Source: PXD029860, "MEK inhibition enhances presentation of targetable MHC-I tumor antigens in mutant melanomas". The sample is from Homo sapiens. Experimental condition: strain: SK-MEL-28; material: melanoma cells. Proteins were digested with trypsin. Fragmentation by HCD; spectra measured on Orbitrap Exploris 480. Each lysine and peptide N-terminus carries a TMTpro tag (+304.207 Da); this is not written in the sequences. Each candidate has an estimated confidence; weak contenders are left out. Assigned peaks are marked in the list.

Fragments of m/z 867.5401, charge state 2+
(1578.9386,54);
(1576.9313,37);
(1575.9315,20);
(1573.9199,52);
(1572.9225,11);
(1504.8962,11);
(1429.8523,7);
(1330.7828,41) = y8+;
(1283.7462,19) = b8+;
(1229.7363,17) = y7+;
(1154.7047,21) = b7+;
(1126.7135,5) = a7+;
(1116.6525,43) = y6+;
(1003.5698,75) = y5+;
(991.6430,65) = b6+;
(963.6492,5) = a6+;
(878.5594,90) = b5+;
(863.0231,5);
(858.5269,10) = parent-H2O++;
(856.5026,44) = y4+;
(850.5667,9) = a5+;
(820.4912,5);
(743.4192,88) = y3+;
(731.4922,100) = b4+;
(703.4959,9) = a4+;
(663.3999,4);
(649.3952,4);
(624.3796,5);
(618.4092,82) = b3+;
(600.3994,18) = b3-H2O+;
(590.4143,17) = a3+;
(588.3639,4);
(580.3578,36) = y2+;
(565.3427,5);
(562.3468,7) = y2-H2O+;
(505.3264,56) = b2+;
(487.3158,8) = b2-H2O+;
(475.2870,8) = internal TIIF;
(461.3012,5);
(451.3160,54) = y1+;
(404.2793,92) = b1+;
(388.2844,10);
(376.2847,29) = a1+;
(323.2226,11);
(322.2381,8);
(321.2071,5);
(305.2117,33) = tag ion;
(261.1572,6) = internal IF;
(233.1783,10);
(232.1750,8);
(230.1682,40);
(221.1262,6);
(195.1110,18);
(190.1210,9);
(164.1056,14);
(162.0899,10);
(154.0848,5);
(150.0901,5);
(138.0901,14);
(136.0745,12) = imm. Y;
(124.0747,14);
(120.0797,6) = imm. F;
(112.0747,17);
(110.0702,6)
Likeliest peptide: VTIIFIYEK
Conf.: near certain
Alternative assignments: none found
Modifications: only the fixed ones
Molecular formula: C72[13C]14H138N12[15N]4O20
Theoretical neutral mass: 1733.0624 Da
Mass error: +1.8 ppm
Backbone bonds with an ion: 8 of 8
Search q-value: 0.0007
Protein's organism: Homo sapiens
Measured neutral mass: 1733.066 Da
Termini: one end was not made by the enzyme